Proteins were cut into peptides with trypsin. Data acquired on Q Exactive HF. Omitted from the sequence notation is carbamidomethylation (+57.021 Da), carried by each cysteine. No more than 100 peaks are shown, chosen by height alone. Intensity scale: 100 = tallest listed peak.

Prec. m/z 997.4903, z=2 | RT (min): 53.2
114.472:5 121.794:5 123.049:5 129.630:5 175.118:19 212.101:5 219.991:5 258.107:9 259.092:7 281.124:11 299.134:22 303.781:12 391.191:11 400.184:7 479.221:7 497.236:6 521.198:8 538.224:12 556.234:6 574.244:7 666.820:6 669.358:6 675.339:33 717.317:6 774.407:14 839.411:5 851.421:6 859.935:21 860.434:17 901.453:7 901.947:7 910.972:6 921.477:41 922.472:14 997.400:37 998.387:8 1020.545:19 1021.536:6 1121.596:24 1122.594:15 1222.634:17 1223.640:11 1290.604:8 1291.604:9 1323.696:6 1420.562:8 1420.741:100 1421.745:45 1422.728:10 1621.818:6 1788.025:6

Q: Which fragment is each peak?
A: 175.118 = y(1); 212.101 = internal NP; 258.107 = b(3)-18; 281.124 = internal PSN-18; 299.134 = internal PSN; 391.191 = y(3); 400.184 = internal TPSN; 497.236 = internal PSNPT; 556.234 = b(6)-18; 574.244 = b(6); 675.339 = y(6); 774.407 = y(7); 851.421 = y(16)-17(2+); 859.935 = y(16)(2+); 860.434 = y(16)(2+) isotope; 901.453 = y(17)-18(2+); 901.947 = y(17)-18(2+) isotope; 921.477 = y(8); 922.472 = y(8) isotope; 1020.545 = y(9); 1121.596 = y(10); 1122.594 = y(10) isotope; 1222.634 = y(11); 1223.640 = y(11) isotope; 1323.696 = y(12); 1420.741 = y(13); 1421.745 = y(13) isotope; 1621.818 = y(15)

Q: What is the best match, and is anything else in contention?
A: {"SSTPSNPTTTVFVGNITDR": "90%"}

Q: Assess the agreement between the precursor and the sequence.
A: m/z (calc) = 997.4949; error = -4.6 ppm.

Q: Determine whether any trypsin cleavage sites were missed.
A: It has none.

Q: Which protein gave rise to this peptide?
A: RNA-binding protein 25-like isoform X1 (LOC116300854, A0A6P8IG14, Actinia tenebrosa), residues 119 to 137.